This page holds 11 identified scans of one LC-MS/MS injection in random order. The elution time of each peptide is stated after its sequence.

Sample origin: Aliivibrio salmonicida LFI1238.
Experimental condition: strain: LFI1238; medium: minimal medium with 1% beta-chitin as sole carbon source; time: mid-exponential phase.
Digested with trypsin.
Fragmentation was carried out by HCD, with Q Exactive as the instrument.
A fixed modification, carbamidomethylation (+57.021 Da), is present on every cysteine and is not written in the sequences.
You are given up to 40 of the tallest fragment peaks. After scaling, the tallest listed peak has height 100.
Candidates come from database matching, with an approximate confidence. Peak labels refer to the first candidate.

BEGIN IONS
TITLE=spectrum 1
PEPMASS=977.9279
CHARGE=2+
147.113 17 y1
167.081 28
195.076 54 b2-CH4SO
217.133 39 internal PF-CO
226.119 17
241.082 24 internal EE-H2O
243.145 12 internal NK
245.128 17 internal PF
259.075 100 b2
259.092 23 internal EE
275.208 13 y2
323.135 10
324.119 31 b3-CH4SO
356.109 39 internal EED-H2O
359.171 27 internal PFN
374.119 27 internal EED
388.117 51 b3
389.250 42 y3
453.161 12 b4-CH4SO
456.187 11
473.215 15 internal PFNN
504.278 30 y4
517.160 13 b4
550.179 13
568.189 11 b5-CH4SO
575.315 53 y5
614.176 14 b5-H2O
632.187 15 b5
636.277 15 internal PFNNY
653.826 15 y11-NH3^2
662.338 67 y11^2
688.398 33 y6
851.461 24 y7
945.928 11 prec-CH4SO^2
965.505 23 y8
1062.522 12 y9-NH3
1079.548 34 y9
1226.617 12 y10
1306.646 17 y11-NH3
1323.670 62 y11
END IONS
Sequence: (pyro)-QM(ox)EEDPFNNYLADNKK
Conf.: 0.99
RT (min): 35.6

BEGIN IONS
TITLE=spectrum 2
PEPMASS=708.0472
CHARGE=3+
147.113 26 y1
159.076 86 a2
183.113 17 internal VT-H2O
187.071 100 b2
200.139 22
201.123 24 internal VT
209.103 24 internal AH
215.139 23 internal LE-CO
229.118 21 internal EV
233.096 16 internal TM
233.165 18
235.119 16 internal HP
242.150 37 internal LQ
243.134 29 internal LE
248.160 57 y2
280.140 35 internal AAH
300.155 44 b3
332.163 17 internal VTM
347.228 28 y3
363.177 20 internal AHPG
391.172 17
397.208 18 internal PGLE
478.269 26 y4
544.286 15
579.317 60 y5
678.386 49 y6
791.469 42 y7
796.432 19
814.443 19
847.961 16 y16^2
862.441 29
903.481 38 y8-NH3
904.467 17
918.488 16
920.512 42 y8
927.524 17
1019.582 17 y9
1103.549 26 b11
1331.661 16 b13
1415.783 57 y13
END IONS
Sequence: DALQAAHPGLEVELVTMVTK
Conf.: 0.99
RT (min): 49.5

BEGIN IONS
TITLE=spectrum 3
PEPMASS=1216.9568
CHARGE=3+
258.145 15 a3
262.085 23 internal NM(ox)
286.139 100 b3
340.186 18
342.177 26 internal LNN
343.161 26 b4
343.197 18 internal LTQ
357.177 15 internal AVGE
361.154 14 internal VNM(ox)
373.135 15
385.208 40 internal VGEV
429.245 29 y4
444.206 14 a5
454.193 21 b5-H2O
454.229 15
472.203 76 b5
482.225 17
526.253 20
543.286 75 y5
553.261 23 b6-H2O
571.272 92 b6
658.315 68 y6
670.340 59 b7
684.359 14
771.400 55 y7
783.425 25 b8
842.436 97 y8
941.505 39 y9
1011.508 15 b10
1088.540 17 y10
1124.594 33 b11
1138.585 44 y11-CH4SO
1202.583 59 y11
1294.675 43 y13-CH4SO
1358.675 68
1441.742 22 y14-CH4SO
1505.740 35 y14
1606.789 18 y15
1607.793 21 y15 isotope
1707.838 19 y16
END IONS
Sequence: DAVGEVVLNNLFSLTQLQTTFGVNM(ox)VALDNGQPK
Conf.: 0.99
RT (min): 78.1

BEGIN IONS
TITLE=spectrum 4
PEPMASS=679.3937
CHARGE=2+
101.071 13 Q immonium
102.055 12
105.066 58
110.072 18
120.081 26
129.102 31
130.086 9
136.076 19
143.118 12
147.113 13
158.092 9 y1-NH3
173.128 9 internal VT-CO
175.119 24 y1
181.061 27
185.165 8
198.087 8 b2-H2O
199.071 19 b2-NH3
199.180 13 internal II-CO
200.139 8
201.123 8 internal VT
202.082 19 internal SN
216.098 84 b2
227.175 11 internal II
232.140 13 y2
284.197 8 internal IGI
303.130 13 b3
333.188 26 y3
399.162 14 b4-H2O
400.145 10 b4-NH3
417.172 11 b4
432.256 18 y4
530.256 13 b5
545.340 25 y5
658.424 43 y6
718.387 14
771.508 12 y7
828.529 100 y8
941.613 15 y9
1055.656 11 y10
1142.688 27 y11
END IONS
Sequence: SQSNIGIILVTGR
Conf.: 0.99
RT (min): 37.4

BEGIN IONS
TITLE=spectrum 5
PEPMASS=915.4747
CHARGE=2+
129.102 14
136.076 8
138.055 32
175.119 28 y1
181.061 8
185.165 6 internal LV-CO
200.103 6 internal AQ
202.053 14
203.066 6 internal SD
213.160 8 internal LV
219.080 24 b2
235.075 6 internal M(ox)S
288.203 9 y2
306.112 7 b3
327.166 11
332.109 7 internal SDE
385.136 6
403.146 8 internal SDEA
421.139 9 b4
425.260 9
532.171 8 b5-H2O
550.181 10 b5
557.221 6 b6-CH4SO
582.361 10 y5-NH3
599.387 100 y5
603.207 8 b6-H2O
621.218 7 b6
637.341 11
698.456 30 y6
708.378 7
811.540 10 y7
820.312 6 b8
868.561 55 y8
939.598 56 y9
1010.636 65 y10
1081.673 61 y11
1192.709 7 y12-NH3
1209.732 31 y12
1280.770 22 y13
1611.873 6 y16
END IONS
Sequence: AM(ox)SDEAQAAAGLVPTLLR
Conf.: 0.99
RT (min): 46.3

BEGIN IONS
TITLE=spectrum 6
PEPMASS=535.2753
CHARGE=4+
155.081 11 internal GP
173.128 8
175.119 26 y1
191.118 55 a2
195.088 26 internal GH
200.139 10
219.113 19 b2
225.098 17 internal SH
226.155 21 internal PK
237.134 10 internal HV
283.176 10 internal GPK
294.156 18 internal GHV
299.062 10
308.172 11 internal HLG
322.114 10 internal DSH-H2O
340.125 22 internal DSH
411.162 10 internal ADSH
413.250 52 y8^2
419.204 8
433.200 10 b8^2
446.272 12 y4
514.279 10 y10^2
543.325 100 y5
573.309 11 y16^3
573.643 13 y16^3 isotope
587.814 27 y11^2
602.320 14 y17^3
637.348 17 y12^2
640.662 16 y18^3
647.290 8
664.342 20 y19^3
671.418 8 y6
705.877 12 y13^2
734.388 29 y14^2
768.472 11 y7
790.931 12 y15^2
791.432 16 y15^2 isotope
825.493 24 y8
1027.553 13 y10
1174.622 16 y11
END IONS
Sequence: FADSHLGHVFSDGPKPTGLR
Conf.: 0.99
RT (min): 23.2

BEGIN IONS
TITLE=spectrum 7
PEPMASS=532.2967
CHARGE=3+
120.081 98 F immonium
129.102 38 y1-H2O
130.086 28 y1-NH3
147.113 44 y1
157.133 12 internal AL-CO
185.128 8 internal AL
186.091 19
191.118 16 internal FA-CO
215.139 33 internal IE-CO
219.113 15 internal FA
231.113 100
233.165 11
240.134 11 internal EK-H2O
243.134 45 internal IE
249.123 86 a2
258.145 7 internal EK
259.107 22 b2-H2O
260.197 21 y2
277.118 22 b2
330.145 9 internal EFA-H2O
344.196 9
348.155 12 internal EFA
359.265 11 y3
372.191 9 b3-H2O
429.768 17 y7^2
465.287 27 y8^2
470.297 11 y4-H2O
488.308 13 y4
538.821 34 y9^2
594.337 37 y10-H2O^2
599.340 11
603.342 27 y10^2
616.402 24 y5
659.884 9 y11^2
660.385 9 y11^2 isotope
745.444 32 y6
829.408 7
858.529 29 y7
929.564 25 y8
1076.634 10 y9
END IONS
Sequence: EFIEFALEKEVLK
Conf.: 0.99
RT (min): 44.3

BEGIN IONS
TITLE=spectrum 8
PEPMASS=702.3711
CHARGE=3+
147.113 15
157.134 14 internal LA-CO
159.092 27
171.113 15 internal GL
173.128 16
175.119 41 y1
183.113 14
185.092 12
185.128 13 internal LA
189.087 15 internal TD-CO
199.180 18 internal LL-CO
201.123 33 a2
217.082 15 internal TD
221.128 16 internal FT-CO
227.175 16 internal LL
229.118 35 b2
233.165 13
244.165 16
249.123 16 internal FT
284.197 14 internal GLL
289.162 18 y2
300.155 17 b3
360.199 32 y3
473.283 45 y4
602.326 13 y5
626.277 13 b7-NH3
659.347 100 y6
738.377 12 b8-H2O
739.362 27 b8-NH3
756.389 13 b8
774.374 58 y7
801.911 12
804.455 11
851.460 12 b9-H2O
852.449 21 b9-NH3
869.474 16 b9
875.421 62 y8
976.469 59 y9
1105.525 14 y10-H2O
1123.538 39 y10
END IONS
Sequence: LDANTAGLLLFTTDGELANR
Conf.: 0.99
RT (min): 58.0

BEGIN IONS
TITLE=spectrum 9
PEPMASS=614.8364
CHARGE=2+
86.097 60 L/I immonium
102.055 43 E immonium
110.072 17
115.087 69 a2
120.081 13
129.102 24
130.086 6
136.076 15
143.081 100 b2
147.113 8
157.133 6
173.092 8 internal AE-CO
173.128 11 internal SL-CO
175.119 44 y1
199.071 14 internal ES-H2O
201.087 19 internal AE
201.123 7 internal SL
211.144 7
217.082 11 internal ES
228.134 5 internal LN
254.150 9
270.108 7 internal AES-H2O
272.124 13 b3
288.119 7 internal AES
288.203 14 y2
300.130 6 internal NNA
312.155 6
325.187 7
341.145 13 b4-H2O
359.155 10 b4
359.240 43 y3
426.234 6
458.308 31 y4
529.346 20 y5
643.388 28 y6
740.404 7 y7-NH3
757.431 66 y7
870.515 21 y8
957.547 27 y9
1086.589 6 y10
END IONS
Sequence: AAESLNNAVALR
Conf.: 0.99
RT (min): 23.1

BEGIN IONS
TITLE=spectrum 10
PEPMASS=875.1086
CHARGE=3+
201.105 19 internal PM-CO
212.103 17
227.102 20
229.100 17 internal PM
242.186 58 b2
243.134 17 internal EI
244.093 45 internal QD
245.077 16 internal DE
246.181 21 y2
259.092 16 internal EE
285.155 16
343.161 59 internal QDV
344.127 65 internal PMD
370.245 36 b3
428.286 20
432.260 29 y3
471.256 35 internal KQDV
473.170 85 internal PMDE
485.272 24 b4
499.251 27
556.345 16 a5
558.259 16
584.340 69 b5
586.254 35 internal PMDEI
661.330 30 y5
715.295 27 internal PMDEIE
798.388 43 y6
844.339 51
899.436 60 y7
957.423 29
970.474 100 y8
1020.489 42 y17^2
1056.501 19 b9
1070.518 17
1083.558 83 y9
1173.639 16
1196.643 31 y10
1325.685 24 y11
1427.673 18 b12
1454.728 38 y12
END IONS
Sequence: LKQDVPMDEIEEIIATHNDWVK
Conf.: 0.99
RT (min): 51.0

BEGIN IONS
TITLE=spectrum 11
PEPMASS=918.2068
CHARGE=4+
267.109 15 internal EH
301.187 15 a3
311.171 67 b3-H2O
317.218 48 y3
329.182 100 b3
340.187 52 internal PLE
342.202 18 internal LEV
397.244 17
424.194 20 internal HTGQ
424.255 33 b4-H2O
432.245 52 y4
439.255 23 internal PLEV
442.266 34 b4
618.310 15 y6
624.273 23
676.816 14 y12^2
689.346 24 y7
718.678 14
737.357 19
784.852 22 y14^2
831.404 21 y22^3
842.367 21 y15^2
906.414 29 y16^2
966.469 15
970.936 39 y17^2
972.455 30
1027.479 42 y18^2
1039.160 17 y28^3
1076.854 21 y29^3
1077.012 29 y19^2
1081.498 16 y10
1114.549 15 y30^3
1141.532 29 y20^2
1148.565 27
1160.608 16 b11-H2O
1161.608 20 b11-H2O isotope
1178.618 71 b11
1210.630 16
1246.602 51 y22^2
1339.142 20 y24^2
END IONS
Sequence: LNTLLAEHTGQPLEVIEKDTDRDNFMAADDAVK
Conf.: 0.99
RT (min): 39.3